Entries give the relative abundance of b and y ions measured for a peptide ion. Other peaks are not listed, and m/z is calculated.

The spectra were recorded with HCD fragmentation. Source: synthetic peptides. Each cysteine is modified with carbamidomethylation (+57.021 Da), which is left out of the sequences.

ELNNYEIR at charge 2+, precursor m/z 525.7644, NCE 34
580.309	100.0 "y4",
471.220	14.7 "b4",
357.177	3.5 "b3",
288.203	3.9 "y2",
243.134	18.5 "b2",
175.119	24.3 "y1"

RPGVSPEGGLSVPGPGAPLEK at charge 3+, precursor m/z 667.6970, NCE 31
1290.680	1.7 "b14",
1233.659	1.1 "b13",
1136.606	23.2 "b12",
1037.537	18.0 "b11",
964.546	2.0 "y10",
950.505	2.6 "b10",
865.478	100.0 "y9",
837.421	16.2 "b9",
796.420	1.1 "y17^2",
780.400	6.5 "b8",
768.425	9.6 "y8",
758.399	1.0 "b17^2",
723.378	8.4 "b7",
711.404	16.8 "y7",
617.333	2.6 "b13^2",
614.351	5.7 "y6",
568.807	1.3 "b12^2",
519.272	20.3 "b11^2",
497.283	9.1 "b5",
486.292	19.2 "y4",
482.777	1.6 "y10^2",
475.756	5.9 "b10^2",
433.243	53.0 "y9^2",
419.214	12.1 "b9^2",
410.251	5.7 "b4",
390.704	7.3 "b8^2",
384.716	1.7 "y8^2",
362.193	7.3 "b7^2",
356.205	22.5 "y7^2",
297.672	0.8 "b6^2",
276.155	9.4 "y2",
254.161	5.3 "b2",
147.113	29.6 "y1"

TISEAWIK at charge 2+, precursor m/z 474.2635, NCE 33
846.472	4.3 "y7",
733.388	100.0 "y6",
646.356	6.8 "y5",
517.313	19.7 "y4",
446.276	13.4 "y3",
367.198	1.0 "y6^2",
260.197	25.3 "y2",
215.139	21.7 "b2",
147.113	18.5 "y1"

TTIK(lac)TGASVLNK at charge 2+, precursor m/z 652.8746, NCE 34
1203.694	1.1 "y11",
1102.647	20.5 "y10",
989.563	70.4 "y9",
832.441	1.0 "b8",
789.446	100.0 "y8",
745.409	1.2 "b7",
688.399	50.2 "y7",
674.372	2.3 "b6",
631.377	6.8 "y6",
617.350	1.2 "b5",
602.351	0.9 "y11^2",
560.340	13.2 "y5",
551.827	5.8 "y10^2",
516.303	5.6 "b4",
495.285	9.2 "y9^2",
473.308	8.5 "y4",
466.258	2.1 "b9^2",
374.240	27.2 "y3",
316.192	2.6 "y6^2",
316.187	2.6 "b3",
261.156	36.1 "y2",
203.103	32.3 "b2",
147.113	18.3 "y1"

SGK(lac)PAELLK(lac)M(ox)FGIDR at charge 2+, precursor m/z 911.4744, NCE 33
1477.772	16.6 "y12",
1380.719	4.3 "y11",
1309.682	5.8 "y10",
1180.639	8.9 "y9",
1067.555	15.1 "y8",
954.471	20.4 "y7",
868.477	2.8 "b8",
754.355	12.1 "y6",
739.390	5.4 "y12^2",
642.309	3.3 "b6",
608.318	8.5 "b10^2",
607.320	18.3 "y5",
513.267	3.5 "b5",
460.251	21.7 "y4",
403.230	3.8 "y3",
345.177	100.0 "b3",
290.146	9.2 "y2",
175.119	33.3 "y1",
145.061	4.6 "b2"